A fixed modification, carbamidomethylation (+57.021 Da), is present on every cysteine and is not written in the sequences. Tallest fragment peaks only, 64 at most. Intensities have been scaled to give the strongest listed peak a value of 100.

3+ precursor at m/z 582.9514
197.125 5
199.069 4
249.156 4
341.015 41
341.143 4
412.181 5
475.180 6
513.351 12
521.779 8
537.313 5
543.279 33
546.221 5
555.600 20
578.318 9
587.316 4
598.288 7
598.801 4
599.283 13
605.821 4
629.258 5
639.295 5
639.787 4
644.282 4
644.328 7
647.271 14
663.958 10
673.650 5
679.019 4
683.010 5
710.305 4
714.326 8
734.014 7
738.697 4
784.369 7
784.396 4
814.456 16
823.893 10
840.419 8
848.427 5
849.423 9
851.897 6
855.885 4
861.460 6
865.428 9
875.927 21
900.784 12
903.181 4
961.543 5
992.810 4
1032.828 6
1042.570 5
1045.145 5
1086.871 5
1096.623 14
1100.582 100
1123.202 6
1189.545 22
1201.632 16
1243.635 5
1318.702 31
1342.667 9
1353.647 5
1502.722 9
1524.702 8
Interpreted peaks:
mz,ion
1100.582,y10
1201.632,y11
647.271,b6
1502.722,y14
475.180,b4
629.258,b6-H2O
546.221,b5
Suggested sequence: MLDDATPAEVVELMGR
Conf.: fairly high
Modified residues: none; Elemental formula: C73H123N19O26S2; Monoisotopic mass: 1745.8328 Da; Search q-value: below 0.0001; Protein's organism: Cuniculiplasma divulgatum; Measured neutral mass: 1745.832 Da; Order taken from the database: M1-L2, P7-R16

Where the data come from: Sample species: Cuniculiplasma divulgatum. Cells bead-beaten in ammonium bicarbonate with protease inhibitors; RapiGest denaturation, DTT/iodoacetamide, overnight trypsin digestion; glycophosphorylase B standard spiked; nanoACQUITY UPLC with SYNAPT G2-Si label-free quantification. Digestion protease: trypsin.